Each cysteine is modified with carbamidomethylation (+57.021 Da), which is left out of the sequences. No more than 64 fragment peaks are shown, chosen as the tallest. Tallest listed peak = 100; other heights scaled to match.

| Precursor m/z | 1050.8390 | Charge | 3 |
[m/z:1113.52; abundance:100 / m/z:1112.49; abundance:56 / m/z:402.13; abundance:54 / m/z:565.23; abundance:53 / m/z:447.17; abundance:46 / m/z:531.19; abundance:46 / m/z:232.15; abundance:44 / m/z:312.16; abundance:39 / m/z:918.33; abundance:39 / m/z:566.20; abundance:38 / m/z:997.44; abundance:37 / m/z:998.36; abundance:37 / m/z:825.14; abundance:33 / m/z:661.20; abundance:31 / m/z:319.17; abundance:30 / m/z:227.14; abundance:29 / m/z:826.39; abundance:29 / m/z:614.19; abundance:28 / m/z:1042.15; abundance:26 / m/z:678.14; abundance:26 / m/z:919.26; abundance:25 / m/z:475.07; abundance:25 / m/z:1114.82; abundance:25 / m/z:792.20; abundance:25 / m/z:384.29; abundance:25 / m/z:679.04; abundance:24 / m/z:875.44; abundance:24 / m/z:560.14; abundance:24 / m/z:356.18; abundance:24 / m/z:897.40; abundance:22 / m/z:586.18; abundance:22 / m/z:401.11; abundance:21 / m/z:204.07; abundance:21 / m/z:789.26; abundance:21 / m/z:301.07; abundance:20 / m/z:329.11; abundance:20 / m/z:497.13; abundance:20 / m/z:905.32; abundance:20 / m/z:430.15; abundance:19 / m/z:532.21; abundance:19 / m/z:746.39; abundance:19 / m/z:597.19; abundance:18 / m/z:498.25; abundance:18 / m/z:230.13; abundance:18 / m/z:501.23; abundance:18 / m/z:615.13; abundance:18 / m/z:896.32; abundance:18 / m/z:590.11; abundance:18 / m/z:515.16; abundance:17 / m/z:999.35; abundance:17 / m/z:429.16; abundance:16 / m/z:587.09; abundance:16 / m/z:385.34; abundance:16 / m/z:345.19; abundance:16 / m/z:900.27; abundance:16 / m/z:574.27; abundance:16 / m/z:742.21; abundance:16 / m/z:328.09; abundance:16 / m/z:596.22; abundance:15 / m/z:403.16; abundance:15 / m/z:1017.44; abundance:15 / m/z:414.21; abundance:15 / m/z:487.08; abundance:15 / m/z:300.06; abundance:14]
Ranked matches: {"LLEWAEYVGNYYGTPVDYVEQTLQDGK": "99%"}
Mass error: +2.6 ppm; Matched intensity: 30%; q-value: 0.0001; Protein's organism: Bacillus subtilis; Measured neutral mass: 3149.495 Da; Order taken from the database: W4-Y7, V8-G9, N10-Y12, G13-T14, P15-Y18, G26-K27
Matched peaks: y(2) = 204.07, b(2) = 227.14, y(3)-H2O = 301.07, y(3) = 319.17, a(3) = 328.09, b(3) = 356.18, y(4)-H2O = 429.16, y(4)-NH3 = 430.15, y(4) = 447.17, b(9)++ = 531.19, y(5) = 560.14, y(6) = 661.20, y(13)++ = 746.39, y(7) = 789.26, y(15)++ = 825.14, b(7) = 905.32, y(8) = 918.33, y(8) iso1 = 919.26, y(9) = 1017.44

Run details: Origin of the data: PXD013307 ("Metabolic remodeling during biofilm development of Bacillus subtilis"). The biological material was derived from Bacillus subtilis subsp. subtilis NCIB 3610 = ATCC 6051 = DSM 10. Digest: trypsin. The peptide ions were fragmented by HCD. MS2 resolution: low (0.5 m/z tolerance).